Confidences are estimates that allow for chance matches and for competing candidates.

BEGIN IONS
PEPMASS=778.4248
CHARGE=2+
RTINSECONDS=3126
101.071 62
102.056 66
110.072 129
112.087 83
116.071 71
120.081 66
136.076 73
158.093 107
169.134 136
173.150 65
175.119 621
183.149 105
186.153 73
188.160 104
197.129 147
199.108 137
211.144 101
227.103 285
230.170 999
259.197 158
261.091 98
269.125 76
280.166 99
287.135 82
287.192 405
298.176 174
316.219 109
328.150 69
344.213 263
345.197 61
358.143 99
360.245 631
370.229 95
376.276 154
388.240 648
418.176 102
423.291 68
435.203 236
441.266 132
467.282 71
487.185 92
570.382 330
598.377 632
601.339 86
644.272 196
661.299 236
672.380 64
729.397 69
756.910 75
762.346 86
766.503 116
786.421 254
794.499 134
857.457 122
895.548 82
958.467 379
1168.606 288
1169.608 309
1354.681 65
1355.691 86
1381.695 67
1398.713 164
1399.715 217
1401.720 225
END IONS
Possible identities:
#1 (+229.16)-GTPLPVTPEMER (confidence 99%)
Modified residues: a TMT 6/10/11-plex tag on the N-terminus; Monoisotopic mass: 1554.8279 Da; Precursor mass error: +4.6 ppm; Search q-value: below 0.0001; Protein: Nebulin (Neb, A0A571BF58); Species: Mus musculus; Precursor neutral mass: 1554.835 Da; Stretches of unproven order: P3-L4, P5-V6, P8-E9, M10-E11
Peak labels:
175.119 → y1
435.203 → y3
661.299 → y5
762.346 → y6
958.467 → y8
1168.606 → y10
287.192 → b1
388.240 → b2
598.377 → b4
794.499 → b6
895.548 → b7
158.093 → y1-17
287.135 → y2-17
418.176 → y3-17
644.272 → y5-17
370.229 → b2-18
467.282 → b3-18
259.197 → a1
360.245 → a2
570.382 → a4
766.503 → a6
169.134 → internal PV-28
183.149 → internal PL-28
197.129 → internal PV
199.108 → internal TP
211.144 → internal PL
227.103 → internal PE
261.091 → internal EM
280.166 → internal PVT-18
298.176 → internal PVT
328.150 → internal TPE
358.143 → internal PEM
487.185 → internal PEME
102.056 → immonium E
112.087 → immonium R-17
230.170 → cleaved tag
1169.608 → y10 13C

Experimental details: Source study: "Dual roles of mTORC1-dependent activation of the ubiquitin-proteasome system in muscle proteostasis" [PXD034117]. The material is from Mus musculus. Sample conditions: material: skeletal muscle. Proteolysis: trypsin. MS instrument: Q Exactive HF.